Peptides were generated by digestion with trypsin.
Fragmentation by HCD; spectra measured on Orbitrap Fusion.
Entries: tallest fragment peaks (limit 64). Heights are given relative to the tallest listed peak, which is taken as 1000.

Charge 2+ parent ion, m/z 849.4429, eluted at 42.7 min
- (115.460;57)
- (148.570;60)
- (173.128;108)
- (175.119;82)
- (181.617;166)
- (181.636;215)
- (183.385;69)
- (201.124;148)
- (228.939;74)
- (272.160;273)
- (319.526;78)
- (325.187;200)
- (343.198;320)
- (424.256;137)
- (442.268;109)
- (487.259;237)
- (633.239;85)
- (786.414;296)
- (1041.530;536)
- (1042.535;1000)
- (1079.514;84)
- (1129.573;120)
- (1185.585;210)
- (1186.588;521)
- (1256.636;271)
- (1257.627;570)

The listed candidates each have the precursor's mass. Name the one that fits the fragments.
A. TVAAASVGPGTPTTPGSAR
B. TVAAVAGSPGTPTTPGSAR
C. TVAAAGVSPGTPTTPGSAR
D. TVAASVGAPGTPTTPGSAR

B, peptide TVAAVAGSPGTPTTPGSAR.

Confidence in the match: 0.99
Fragment annotation: [(1041.530, "y11"), (343.198, "b4"), (786.414, "y8"), (272.160, "b3"), (1256.636, "y14"), (487.259, "y5"), (1185.585, "y13"), (325.187, "b4-H2O"), (201.124, "b2"), (424.256, "b5-H2O"), (442.268, "b5"), (173.128, "a2"), (175.119, "y1")]